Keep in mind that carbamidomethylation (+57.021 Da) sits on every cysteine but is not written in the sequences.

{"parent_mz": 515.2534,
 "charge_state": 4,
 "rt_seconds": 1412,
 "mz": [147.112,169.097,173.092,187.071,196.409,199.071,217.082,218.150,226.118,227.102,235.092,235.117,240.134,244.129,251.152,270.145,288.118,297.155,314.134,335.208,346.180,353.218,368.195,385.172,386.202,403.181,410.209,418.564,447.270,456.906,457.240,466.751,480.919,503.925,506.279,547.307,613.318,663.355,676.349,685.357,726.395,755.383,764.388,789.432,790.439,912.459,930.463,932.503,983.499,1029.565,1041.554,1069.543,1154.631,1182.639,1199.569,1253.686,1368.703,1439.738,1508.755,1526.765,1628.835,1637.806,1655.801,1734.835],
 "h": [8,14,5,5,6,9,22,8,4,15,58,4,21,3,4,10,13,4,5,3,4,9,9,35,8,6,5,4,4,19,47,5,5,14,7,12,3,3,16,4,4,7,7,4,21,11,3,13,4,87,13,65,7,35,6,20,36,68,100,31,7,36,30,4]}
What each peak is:
int AP 169.10
int AT 173.09
b2 187.07
y2-H2O 217.08
int EP 227.10
y2 235.09
int PH 235.12
int AAP 240.13
int DK 244.13
int IH 251.15
int PAT 270.15
y3-H2O 288.12
b3-H2O 297.16
int SEP 314.13
b7++ 346.18
b4-H2O 368.20
y4-H2O 385.17
b4 386.20
y4 403.18
b9++ 410.21
b13+++ 418.56
b14+++ 456.91
b5 457.24
b10++ 466.75
int PHGAIH 613.32
b14-NH3++ 676.35
b16-NH3++ 755.38
b19++ 912.46
b10 932.50
a11 1041.55
b11 1069.54
b12 1182.64
b13 1253.69
b14 1368.70
b15 1439.74
b16-H2O 1508.76
b16 1526.77
b17-H2O 1637.81
b17 1655.80
b18-H2O 1734.84
Interpretation: ADKAAPHGAIHLADASEPATD
Assignment confidence: 0.99
Modifications: none
Elemental formula: C87H136N26O32
Intensity explained: 77%
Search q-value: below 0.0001
Observed mass: 2056.984 Da
Residues whose order the peaks leave open: A1-D2, K3-A4, P6-H7, G8-A9, P18-A19, T20-D21

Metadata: The sample under study is from Sordaria macrospora. Conditions of this sample: strain: R19027 (wild type); genotype: wild type; genome: PRJNA391581; material: mycelium; time: 7 days; medium: BMM liquid medium; method: trypsin digestion, pH 8. Protease: trypsin.